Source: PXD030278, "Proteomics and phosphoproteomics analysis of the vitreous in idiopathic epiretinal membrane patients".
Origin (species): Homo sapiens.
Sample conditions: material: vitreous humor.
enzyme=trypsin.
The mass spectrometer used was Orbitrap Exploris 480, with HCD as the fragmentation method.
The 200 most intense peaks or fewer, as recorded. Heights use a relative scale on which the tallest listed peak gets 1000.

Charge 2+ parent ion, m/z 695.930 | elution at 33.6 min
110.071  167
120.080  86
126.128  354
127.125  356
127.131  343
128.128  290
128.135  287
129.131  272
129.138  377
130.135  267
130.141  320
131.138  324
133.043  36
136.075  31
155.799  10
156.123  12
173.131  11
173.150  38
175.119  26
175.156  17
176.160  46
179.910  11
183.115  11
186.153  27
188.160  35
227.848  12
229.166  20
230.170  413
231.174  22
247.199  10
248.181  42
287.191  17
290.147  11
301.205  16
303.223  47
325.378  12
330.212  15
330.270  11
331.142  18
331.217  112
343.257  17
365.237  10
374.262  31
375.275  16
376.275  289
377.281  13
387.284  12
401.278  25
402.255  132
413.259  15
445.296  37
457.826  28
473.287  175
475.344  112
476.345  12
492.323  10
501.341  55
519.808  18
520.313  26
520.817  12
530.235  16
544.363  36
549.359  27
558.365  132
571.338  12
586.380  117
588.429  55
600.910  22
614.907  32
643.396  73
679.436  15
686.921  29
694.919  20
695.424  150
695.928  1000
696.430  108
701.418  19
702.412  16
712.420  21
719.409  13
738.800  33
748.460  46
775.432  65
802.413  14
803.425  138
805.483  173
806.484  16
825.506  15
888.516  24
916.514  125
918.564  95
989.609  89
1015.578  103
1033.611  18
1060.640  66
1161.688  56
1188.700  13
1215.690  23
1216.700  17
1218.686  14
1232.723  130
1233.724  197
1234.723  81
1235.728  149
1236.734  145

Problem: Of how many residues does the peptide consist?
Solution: Number of residues: 9.

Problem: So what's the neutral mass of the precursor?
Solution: 1389.845 Da, where the mass equals 2 times (m/z − 1.00728).

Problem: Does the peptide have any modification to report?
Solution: Yes, the following: a TMT 6/10/11-plex tag on the N-terminus, carbamidomethylation on C6 and a TMT 6/10/11-plex tag on K9.

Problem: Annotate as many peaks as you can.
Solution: 376.28 [y1 +K[TMT6plex]], 475.34 [y2 +V], 588.43 [y3 +L], 748.46 [y4 +C[Carbamidomethyl]], 805.48 [y5 +G], 918.56 [y6 +L], 989.61 [y7 +A], 1060.64 [y8 +A], 331.22 [b1 +[TMT6plex]-T], 402.26 [b2 +A], 473.29 [b3 +A], 586.38 [b4 +L], 643.40 [b5 +G], 803.43 [b6 +C[Carbamidomethyl]], 916.51 [b7 +L], 1015.58 [b8 +V], 303.22 [a1], 374.26 [a2], 445.30 [a3], 775.43 [a6], 888.52 [a7], 686.92 [precursor-H2O²⁺], 695.93 [precursor²⁺], 331.14 [int(LGC[Carbamidomethyl])], 133.04 [imm. C(cam)], 230.17 [cleaved tag], 126.13 [reporter], 127.13 [reporter], 127.13 [reporter], 128.13 [reporter], 128.14 [reporter], 129.13 [reporter], 129.14 [reporter], 130.14 [reporter], 130.14 [reporter], 131.14 [reporter], 231.17 [cleaved tag 13C], 377.28 [y1 13C], 476.35 [y2 13C], 696.43 [precursor²⁺ 13C], 806.48 [y5 13C]

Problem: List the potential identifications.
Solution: [TMT6plex]-TAALGC[Carbamidomethyl]LVK[TMT6plex], 0.99

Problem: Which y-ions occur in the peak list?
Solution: y1, y2, y3, y4, y5, y6, y7 and y8.

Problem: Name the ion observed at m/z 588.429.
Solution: The ion y3 gives the peak at m/z 588.429; it corresponds to the last 3 residues (LVK), charge 1+.